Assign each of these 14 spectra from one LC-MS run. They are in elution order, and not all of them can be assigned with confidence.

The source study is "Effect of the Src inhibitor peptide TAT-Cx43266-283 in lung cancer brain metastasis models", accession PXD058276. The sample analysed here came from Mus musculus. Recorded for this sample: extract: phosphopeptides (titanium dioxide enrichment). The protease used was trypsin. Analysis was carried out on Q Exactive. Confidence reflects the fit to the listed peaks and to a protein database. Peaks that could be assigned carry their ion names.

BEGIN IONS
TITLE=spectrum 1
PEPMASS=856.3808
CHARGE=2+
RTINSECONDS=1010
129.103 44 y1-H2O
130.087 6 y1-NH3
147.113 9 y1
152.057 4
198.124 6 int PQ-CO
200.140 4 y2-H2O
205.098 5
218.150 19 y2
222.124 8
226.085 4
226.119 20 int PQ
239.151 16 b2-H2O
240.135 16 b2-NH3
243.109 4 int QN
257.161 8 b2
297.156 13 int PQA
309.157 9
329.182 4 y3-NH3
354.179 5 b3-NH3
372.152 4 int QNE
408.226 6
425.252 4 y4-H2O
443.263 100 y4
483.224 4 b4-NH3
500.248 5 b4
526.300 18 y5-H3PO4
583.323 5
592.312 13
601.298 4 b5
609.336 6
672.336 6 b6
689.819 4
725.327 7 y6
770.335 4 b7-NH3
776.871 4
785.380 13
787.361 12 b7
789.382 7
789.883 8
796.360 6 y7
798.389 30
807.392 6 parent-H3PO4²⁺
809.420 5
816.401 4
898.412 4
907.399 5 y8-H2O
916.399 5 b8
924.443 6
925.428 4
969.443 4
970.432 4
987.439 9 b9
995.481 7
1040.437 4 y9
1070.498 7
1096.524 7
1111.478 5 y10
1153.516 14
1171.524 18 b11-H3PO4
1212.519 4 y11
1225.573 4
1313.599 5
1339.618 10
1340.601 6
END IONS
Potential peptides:
* KQNETADEATT[+79.9663]PQAK, probability 98%
Calculated monoisotopic mass: 1710.7462 Da; Source protein: Nucleolar and coiled-body phosphoprotein 1 (Nolc1, E9Q5C9); Neutral mass: 1710.747 Da

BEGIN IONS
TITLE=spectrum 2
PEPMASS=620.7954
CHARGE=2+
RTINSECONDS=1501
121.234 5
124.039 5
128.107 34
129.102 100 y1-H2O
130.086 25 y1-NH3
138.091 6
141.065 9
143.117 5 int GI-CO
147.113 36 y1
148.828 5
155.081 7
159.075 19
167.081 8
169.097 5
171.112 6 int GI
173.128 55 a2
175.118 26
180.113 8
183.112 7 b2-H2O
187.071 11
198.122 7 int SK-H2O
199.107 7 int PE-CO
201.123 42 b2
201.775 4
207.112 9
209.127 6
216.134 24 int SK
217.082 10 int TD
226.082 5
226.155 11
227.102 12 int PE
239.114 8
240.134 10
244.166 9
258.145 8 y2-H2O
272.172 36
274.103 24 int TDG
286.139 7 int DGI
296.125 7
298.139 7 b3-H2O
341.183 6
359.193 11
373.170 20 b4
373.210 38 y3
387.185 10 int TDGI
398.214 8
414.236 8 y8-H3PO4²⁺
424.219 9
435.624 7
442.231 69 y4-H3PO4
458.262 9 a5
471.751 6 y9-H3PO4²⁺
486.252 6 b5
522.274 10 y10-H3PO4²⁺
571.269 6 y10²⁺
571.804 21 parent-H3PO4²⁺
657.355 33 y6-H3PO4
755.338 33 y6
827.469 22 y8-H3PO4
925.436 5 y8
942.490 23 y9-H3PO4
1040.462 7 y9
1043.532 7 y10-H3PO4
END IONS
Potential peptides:
* VTDGISKS[+79.9663]PEK, probability 98%
Calculated monoisotopic mass: 1239.5748 Da; Source protein: Microtubule-associated protein 2 (Map2, P20357); Neutral mass: 1239.576 Da

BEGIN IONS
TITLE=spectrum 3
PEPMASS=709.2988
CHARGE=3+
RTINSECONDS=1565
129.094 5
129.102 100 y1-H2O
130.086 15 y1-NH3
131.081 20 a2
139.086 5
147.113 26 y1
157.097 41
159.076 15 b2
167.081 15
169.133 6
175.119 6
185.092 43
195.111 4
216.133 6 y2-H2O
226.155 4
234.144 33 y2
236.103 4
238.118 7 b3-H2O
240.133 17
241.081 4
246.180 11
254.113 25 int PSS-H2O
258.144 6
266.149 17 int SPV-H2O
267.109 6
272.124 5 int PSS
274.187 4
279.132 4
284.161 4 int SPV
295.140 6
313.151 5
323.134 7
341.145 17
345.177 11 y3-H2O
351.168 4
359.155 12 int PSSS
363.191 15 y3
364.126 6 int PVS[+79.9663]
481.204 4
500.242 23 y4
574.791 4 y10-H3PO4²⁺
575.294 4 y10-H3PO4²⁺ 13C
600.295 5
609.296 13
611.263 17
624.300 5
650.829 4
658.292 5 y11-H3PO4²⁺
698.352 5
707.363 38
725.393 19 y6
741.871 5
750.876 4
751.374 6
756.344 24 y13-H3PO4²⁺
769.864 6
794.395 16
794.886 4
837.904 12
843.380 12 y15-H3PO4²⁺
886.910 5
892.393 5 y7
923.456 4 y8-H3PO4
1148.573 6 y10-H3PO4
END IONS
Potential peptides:
* GTPSSSPVS[+79.9663]PQES[+79.9663]PKHESK, probability 99%
Calculated monoisotopic mass: 2124.8766 Da; Source protein: Sorbin and SH3 domain-containing protein 1 (Sorbs1, Q62417); Neutral mass: 2124.875 Da

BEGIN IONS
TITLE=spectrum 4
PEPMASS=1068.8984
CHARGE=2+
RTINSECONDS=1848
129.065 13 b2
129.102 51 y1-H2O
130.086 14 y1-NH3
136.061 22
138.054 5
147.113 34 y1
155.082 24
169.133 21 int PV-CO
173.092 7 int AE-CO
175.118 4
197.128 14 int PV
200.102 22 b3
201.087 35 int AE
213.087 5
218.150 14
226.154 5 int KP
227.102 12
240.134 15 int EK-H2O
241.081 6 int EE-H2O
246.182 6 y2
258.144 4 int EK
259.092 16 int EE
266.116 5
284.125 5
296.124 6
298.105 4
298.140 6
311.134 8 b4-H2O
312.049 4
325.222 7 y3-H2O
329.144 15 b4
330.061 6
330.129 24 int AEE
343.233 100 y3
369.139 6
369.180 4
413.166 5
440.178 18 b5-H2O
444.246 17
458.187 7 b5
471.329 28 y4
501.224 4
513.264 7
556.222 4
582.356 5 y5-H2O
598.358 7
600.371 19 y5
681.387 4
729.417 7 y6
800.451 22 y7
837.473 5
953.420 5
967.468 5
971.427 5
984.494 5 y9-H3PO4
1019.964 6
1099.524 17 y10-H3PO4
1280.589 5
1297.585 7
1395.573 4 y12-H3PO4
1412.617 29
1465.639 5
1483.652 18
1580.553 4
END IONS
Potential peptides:
* GAAEEADS[+79.9663]EDS[+79.9663]DAEEKPVK, probability 99%
Calculated monoisotopic mass: 2135.7821 Da; Source protein: Tuftelin-interacting protein 11 (Tfip11, Q9ERA6); Neutral mass: 2135.782 Da

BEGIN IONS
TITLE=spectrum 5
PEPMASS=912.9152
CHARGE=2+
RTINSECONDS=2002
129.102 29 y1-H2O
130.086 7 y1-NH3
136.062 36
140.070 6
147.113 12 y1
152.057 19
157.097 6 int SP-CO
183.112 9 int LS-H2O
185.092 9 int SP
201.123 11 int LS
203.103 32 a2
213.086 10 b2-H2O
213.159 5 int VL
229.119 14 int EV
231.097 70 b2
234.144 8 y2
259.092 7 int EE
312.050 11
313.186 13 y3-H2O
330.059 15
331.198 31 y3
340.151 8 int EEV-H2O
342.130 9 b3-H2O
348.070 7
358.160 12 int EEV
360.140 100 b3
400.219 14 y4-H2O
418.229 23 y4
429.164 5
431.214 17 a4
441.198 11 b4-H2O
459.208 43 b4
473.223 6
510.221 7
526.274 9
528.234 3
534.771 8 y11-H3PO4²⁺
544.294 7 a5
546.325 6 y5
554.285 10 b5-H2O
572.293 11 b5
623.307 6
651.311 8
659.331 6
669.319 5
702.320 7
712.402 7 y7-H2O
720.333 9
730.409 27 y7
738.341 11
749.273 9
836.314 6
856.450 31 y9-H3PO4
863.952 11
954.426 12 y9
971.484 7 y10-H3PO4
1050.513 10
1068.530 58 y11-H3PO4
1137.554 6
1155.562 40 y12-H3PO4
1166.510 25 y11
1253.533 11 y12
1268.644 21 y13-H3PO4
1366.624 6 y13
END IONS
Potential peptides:
* TEEVLSPDGS[+79.9663]PSKSPSK, probability 98%
Calculated monoisotopic mass: 1823.8190 Da; Source protein: Gamma-adducin (Add3, Q9QYB5); Neutral mass: 1823.816 Da

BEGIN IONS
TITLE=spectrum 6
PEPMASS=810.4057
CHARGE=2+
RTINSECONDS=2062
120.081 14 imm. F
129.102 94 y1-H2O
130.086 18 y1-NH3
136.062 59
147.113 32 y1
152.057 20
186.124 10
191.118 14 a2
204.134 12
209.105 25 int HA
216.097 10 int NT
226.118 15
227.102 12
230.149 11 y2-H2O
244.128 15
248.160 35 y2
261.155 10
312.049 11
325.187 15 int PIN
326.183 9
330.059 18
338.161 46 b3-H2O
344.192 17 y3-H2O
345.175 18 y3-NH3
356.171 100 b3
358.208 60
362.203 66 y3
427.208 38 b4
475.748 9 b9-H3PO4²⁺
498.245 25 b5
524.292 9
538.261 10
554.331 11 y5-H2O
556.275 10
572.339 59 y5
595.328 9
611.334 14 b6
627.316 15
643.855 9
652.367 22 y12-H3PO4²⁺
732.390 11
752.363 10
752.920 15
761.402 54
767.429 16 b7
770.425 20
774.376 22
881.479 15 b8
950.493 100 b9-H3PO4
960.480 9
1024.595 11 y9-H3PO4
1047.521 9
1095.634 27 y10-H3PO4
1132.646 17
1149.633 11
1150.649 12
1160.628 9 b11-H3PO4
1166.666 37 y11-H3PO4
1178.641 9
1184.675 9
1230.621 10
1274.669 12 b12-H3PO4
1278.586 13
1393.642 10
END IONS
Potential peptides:
* AFHAALRNS[+79.9663]PINTK, probability 99%
Calculated monoisotopic mass: 1618.7981 Da; Source protein: Actin-related protein 2/3 complex subunit 5-like protein (Arpc5l, Q9D898); Neutral mass: 1618.797 Da

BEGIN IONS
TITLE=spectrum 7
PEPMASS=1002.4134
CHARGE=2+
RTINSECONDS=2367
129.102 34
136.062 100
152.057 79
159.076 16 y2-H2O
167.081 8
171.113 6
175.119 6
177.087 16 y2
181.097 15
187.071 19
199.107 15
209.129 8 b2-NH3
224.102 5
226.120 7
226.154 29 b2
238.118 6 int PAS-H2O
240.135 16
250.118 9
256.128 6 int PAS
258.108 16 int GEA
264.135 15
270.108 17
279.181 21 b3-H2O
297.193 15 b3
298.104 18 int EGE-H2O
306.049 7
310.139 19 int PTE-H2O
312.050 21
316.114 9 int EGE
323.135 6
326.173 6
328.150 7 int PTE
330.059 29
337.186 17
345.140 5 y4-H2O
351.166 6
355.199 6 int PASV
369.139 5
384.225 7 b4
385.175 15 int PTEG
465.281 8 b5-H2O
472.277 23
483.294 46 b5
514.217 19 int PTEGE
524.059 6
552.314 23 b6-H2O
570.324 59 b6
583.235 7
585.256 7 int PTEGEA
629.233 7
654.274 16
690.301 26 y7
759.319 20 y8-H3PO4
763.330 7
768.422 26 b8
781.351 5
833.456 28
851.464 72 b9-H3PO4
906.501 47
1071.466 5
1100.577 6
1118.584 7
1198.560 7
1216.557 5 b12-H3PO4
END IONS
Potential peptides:
* KPASVSPTT[+79.9663]PTS[+79.9663]PTEGEAS, probability 85%
* KPASVSPTT[+79.9663]PT[+79.9663]SPTEGEAS, probability 5%
The peaks do not settle the modification site.
Calculated monoisotopic mass: 2002.8174 Da; Source protein: Cytoplasmic dynein 1 light intermediate chain 1 (Dync1li1, Q8R1Q8); Neutral mass: 2002.812 Da

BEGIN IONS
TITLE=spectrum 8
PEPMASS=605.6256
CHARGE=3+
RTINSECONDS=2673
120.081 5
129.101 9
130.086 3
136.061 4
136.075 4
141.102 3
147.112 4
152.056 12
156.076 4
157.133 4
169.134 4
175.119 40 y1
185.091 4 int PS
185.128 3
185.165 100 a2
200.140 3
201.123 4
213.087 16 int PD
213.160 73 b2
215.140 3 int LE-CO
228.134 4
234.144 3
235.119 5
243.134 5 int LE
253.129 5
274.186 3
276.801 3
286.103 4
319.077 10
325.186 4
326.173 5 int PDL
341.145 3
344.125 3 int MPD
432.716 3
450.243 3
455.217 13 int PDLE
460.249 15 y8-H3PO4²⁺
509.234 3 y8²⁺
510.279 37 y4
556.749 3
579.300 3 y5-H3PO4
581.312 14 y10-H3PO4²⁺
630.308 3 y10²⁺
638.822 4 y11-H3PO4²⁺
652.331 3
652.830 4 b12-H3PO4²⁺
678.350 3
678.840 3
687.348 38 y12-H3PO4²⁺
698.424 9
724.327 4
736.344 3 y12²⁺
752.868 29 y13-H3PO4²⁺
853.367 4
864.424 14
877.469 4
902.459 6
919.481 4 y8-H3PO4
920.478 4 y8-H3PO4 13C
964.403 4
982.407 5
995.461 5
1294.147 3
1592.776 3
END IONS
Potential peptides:
* IVMPDLEPSRS[+79.9663]PTHR, probability 95%
Calculated monoisotopic mass: 1813.8546 Da; Source protein: NK-tumor recognition protein (Nktr, P30415); Neutral mass: 1813.855 Da

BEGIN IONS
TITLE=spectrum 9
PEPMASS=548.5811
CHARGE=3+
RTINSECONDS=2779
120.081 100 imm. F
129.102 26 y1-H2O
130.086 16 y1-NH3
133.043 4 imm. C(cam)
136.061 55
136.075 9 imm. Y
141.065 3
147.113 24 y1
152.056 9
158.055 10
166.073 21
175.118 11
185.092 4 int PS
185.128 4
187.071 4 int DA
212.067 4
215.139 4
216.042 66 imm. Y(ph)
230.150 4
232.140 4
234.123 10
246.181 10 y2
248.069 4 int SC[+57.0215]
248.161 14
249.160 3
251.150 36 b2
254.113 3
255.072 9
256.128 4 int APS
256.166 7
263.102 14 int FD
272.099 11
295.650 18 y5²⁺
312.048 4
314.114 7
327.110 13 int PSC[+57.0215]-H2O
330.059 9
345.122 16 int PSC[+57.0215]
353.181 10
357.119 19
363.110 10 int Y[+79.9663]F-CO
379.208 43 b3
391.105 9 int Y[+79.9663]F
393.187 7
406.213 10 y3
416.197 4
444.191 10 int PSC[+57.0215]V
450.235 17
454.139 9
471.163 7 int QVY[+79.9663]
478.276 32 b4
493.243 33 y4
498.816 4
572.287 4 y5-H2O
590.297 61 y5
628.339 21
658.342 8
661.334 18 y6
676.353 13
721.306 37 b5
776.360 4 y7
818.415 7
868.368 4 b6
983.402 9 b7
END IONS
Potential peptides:
* LHQVY[+79.9663]FDAPSC[+57.0215]VK, probability 99%
Calculated monoisotopic mass: 1642.7215 Da; Source protein: Synaptophysin (Syp, Q62277); Neutral mass: 1642.721 Da

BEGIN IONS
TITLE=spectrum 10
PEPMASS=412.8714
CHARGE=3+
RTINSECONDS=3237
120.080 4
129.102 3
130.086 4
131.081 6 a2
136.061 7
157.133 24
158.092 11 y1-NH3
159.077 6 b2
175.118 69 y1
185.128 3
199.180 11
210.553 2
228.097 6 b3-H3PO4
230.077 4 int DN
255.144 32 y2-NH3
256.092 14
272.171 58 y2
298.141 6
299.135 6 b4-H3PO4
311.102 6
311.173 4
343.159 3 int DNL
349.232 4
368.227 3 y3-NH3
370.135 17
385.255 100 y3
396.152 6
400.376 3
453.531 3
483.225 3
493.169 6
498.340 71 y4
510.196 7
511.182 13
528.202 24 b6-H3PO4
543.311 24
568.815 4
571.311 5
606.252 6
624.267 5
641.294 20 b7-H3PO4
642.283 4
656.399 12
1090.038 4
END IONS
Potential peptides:
* SAS[+79.9663]ADNLILPR, probability 90%
* S[+79.9663]ASADNLILPR, probability 5%
The peaks do not settle the modification site.
Calculated monoisotopic mass: 1235.5911 Da; Source protein: Cyclin-Y (Ccny, Q8BGU5); Neutral mass: 1235.592 Da

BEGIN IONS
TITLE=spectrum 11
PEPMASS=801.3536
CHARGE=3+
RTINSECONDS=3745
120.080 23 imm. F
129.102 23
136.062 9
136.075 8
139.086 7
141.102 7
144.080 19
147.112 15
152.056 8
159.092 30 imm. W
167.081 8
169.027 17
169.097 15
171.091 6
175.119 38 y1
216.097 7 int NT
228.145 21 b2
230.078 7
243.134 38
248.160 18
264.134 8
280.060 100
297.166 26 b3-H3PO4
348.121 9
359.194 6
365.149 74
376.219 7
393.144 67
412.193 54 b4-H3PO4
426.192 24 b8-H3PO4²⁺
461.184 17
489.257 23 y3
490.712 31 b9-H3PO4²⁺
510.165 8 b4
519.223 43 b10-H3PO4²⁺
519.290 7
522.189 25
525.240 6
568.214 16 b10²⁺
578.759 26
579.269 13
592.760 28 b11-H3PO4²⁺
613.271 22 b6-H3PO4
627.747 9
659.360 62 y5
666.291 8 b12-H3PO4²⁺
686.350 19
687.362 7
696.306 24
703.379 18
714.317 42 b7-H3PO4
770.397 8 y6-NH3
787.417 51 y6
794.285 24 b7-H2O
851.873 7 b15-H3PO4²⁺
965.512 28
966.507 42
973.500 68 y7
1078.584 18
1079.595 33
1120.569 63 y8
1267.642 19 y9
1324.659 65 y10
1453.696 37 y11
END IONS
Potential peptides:
* RAS[+79.9663]DSNTHEGFFWQGLWQR, probability 95%
Calculated monoisotopic mass: 2401.0389 Da; Source protein: F-box only protein 6 (Fbxo6, Q9QZN4); Neutral mass: 2401.039 Da

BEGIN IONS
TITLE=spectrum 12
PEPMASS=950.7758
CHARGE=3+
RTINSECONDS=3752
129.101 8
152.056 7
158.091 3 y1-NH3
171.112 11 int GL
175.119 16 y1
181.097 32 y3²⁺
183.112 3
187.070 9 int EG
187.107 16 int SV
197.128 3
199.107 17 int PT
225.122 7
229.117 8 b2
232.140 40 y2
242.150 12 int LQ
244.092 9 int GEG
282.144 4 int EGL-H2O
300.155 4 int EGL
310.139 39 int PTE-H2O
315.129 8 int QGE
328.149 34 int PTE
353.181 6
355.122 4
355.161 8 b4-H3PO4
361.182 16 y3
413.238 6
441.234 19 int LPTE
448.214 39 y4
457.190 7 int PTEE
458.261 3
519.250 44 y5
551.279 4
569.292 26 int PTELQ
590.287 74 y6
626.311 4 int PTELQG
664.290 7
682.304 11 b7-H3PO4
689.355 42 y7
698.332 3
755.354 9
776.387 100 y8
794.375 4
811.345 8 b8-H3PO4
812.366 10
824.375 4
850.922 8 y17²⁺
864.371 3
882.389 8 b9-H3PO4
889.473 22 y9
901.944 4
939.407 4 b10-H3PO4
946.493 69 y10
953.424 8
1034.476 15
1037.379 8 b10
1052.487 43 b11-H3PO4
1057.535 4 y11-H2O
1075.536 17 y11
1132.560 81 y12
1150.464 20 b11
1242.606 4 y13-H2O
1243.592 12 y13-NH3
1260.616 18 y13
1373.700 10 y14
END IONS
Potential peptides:
* VEGS[+79.9663]PTEEAGLPTELQGEGLSVAASEGR, probability 95%
* VEGSPT[+79.9663]EEAGLPTELQGEGLSVAASEGR, probability 5%
The peaks do not settle the modification site.
Calculated monoisotopic mass: 2849.2968 Da; Source protein: Lipopolysaccharide-responsive and beige-like anchor protein (Lrba, E9Q3Y4); Neutral mass: 2849.306 Da

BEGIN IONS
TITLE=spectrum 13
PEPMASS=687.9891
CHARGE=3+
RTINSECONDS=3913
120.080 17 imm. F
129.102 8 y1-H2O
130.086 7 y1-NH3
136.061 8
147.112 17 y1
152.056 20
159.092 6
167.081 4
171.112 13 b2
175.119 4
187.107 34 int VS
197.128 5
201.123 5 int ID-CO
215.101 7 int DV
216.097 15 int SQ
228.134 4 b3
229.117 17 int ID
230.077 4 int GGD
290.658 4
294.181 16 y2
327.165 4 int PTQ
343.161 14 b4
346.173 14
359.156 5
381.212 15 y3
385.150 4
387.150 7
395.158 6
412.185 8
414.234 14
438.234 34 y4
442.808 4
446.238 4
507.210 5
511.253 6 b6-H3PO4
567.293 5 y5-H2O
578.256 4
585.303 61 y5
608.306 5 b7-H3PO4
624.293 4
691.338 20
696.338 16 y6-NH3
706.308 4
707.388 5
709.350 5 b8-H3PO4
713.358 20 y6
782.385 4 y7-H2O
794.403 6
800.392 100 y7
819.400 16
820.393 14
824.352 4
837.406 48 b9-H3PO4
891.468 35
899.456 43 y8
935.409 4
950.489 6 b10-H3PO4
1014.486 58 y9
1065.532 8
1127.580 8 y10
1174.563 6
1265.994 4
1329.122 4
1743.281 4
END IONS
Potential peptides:
* LGGDVS[+79.9663]PTQIDVSQFGSFK, probability 95%
Calculated monoisotopic mass: 2060.9456 Da; Source protein: Microtubule-associated protein 1B (Map1b, P14873); Neutral mass: 2060.945 Da

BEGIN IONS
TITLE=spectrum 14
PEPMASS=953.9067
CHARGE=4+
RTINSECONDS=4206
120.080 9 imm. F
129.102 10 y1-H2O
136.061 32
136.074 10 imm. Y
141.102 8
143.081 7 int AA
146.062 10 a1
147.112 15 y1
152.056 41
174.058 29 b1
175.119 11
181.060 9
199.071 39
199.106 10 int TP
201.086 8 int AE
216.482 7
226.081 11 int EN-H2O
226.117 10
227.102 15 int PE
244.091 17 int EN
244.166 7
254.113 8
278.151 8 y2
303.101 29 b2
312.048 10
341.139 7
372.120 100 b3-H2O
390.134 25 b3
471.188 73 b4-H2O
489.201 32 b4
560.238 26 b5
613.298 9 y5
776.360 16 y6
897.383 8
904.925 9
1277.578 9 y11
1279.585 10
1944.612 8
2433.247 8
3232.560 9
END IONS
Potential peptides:
* [+42.0106]-MESVAAESS[+79.9663]PALENEHFQETPESNNSVYTSFMK, probability 50%
* [+42.0106]-MESVAAESSPALENEHFQET[+79.9663]PESNNSVYTSFMK, probability 25%
* [+42.0106]-MESVAAES[+79.9663]SPALENEHFQETPESNNSVYTSFMK, probability 10%
* none of these, probability 15%
The peaks do not settle the modification site.
Source protein: 5'-AMP-activated protein kinase subunit gamma-1 (Prkag1, O54950); Neutral mass: 3811.598 Da